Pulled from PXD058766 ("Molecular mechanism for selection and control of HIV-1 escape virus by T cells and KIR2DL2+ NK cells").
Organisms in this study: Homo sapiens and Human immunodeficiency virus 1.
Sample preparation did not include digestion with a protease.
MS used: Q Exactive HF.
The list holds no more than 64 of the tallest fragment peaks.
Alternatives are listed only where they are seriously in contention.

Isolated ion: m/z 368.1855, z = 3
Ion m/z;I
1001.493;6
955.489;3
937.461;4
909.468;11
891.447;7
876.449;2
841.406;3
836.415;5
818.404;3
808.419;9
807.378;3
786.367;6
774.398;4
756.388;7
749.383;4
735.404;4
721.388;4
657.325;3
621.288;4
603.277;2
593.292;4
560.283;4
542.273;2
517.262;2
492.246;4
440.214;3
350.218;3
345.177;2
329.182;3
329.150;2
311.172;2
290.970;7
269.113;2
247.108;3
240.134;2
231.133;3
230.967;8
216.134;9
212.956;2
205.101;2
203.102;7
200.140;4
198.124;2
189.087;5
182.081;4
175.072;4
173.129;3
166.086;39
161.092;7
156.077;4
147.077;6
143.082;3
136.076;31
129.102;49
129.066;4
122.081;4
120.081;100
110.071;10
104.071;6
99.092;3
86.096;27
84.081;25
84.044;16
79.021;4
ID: TSKEAKEYF, 0.99
Molecular formula: C50H75N11O17 | Calculated mass: 1101.5342 Da | Mass error: +0.4 ppm | Bond coverage: 7 of 8
What each peak is:
120.081: immonium F
166.086: y1
136.076: immonium Y
84.081: immonium K-NH3
84.044: immonium E-H2O
909.468: a8
216.134: internal-SK
161.092: a2
756.388: b7-H2O
1001.493: y8
786.367: y6
189.087: b2
774.398: b7
200.140: internal-AK
492.246: y8-H2O++
937.461: b8
329.182: internal-KEA
657.325: y5
198.124: internal-SK-H2O
329.150: y2
517.262: b5
311.172: internal-KEA-H2O
345.177: internal-SKE